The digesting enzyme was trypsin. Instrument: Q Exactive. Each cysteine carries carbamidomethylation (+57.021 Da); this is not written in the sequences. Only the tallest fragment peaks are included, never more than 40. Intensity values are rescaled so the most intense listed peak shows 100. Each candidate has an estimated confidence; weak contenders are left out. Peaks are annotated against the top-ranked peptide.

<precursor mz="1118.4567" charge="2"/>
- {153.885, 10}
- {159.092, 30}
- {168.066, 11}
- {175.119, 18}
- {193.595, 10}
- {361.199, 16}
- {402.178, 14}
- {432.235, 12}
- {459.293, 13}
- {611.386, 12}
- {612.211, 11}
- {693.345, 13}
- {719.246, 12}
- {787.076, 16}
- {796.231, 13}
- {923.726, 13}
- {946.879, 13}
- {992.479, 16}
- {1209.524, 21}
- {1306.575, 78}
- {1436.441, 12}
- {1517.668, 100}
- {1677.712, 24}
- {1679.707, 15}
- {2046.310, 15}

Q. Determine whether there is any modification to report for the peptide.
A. The answer is no.

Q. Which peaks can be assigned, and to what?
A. 175.119 -> y1+ +R, 361.199 -> y2+ +W, 432.235 -> y3+ +A, 693.345 -> y5+ +NF, 992.479 -> y8+ +GNQ, 1209.524 -> y10+ +GC, 1306.575 -> y11+ +P, 1517.668 -> y13+ +PN, 1677.712 -> y14+ +C, 719.246 -> b6+, 159.092 -> Imm-W

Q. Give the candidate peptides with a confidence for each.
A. AGDWECPNPGCGNQNFAWR - near certain